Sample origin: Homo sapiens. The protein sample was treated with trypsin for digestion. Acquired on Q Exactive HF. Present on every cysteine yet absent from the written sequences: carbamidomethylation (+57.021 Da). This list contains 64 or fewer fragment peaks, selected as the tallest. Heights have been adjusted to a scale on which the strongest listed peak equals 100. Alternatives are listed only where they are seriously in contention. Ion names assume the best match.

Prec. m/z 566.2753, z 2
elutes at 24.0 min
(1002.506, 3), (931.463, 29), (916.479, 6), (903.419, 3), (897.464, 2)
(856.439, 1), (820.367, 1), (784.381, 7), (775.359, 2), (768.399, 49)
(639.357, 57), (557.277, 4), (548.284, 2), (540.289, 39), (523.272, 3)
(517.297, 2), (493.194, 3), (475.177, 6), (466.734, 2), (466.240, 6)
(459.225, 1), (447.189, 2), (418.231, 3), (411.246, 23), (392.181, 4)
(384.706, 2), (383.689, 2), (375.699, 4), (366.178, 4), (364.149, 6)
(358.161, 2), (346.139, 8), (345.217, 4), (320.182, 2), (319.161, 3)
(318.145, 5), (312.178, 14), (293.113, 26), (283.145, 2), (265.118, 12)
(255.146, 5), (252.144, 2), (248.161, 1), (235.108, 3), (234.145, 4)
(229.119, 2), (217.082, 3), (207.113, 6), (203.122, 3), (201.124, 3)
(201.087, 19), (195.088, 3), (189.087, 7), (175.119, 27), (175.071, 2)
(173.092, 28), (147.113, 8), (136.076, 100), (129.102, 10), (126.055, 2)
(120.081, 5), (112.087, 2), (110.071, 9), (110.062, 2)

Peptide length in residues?
Residues: 9.

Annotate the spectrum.
175.119 [y1], 312.178 [y2], 411.246 [y3], 540.289 [y4], 639.357 [y5], 320.182 [y5(2+)], 768.399 [y6], 384.706 [y6(2+)], 931.463 [y7], 466.240 [y7(2+)], 1002.506 [y8], 201.087 [b2], 364.149 [b3], 493.194 [b4], 820.367 [b7], 375.699 [y6-H2O(2+)], 346.139 [b3-H2O], 475.177 [b4-H2O], 173.092 [a2], 201.124 [int(EV-CO)], 207.113 [int(AY-CO)], 229.119 [int(EV)], 235.108 [int(AY)], 265.118 [int(YE-CO)], 293.113 [int(YE)], 358.161 [int(EVE)], 366.178 [int(EVH)], 392.181 [int(YEV)], 110.071 [imm(H)], 112.087 [imm(R-NH3)], 136.076 [imm(Y)]

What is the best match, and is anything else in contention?
1) EAYEVEVHR 99%

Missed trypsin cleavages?
The peptide contains none.